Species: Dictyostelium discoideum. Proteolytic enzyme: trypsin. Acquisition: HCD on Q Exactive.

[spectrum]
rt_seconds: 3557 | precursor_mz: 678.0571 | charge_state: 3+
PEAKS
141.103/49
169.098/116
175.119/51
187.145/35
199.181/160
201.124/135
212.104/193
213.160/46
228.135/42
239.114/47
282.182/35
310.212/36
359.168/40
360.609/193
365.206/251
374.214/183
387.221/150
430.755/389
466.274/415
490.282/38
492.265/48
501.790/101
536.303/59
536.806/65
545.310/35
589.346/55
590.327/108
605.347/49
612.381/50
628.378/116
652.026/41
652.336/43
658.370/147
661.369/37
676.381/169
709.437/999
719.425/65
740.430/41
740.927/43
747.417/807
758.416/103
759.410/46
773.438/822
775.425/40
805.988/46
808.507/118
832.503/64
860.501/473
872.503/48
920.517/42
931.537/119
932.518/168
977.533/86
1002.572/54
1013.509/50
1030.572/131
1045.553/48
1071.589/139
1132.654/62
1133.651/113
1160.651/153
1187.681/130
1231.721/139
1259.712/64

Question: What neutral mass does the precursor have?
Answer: 2031.149 Da [(m/z − 1.00728) × 3].

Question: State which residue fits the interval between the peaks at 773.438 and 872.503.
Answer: The two peaks differ by 99.065; this matches valine (V), residue mass 99.068.

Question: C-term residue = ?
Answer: That is arginine (R).

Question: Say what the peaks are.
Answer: 141.103 -> internal PA-CO; 169.098 -> internal PA; 175.119 -> y1; 213.160 -> internal LV; 282.182 -> internal PAL; 365.206 -> b7-H2O²⁺; 374.214 -> b7²⁺; 387.221 -> y7²⁺; 430.755 -> b8²⁺; 466.274 -> b9²⁺; 490.282 -> b4; 492.265 -> y4; 501.790 -> b10²⁺; 536.303 -> b11-H2O²⁺; 536.806 -> b11-H2O²⁺ iso1; 545.310 -> b11²⁺; 589.346 -> b5; 605.347 -> y5; 612.381 -> y6-CH4SO; 658.370 -> b6-H2O; 676.381 -> b6; 709.437 -> y7-CH4SO; 719.425 -> a7; 747.417 -> b7; 773.438 -> y7; 808.507 -> y8-CH4SO; 832.503 -> a8; 860.501 -> b8; 872.503 -> y8; 920.517 -> b19-H2O²⁺; 931.537 -> b9; 1002.572 -> b10; 1030.572 -> y10; 1071.589 -> b11-H2O; 1132.654 -> a12; 1160.651 -> b12; 1231.721 -> a13; 1259.712 -> b13

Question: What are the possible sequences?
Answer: RYAVVSALAASAVPALVM(ox)AR
Assignment confidence: very strong

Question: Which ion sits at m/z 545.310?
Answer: m/z 545.310 is assigned as b11²⁺, that is, the first 11 residues (RYAVVSALAAS), charge 2+.